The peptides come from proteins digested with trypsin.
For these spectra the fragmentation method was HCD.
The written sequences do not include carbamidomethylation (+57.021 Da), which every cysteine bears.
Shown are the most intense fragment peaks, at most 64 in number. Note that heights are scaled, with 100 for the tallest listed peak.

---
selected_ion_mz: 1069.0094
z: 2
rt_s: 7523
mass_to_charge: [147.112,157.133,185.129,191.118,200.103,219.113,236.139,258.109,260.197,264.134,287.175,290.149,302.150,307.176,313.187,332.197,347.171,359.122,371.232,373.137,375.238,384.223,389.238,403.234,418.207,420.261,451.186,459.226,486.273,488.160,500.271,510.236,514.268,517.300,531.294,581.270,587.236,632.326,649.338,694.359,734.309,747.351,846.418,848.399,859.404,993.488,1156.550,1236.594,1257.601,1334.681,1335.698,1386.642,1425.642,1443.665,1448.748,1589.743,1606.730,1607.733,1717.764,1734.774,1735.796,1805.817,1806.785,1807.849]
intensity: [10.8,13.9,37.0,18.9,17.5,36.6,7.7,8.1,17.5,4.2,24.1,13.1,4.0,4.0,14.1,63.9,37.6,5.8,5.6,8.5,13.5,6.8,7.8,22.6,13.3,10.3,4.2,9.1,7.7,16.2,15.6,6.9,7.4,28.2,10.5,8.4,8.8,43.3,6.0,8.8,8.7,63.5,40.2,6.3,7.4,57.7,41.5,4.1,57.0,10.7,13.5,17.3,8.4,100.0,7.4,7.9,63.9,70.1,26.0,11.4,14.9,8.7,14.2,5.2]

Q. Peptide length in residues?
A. Residue count: 18.

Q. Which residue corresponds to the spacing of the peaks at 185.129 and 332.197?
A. The distance between the peaks is 147.068, which fits the residue mass of phenylalanine (F), 147.068.

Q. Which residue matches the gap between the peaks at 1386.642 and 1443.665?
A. The step is 57.023; glycine (G) has residue mass 57.021 and matches it.

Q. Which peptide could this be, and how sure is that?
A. LAFAQYGETYFVDDQEIK - 0.99

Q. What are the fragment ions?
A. {"y1": 147.11, "y2": 260.20, "y3": 389.24, "y4": 517.30, "y5": 632.33, "y6": 747.35, "y7": 846.42, "y8": 993.49, "y9": 1156.55, "y10": 1257.60, "y11": 1386.64, "y12": 1443.67, "y13": 1606.73, "y14": 1734.77, "y15": 1805.82, "b2": 185.13, "b3": 332.20, "b4": 403.23, "b5": 531.29, "b6": 694.36, "y3-H2O": 371.23, "y4-NH3": 500.27, "y12-H2O": 1425.64, "y14-NH3": 1717.76, "b5-NH3": 514.27, "a2": 157.13, "a4": 375.24, "internal AF-CO": 191.12, "internal AQ": 200.10, "internal AF": 219.11, "internal QE": 258.11, "internal AFA": 290.15, "internal FAQ": 347.17, "internal DDQ": 359.12, "internal DQE": 373.14, "internal AFAQ": 418.21, "internal DDQE": 488.16, "internal FAQY": 510.24, "y13 13C": 1607.73}

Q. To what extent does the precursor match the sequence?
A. We calculate m/z 1069.0099, so the error is -0.4 ppm.

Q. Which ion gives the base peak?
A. What appears at m/z 1443.665 is y12, namely the last 12 residues (GETYFVDDQEIK), charge 1+.

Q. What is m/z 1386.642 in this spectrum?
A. Ion: y11. m/z: 1386.642. Corresponds to the last 11 residues (ETYFVDDQEIK), charge 1+.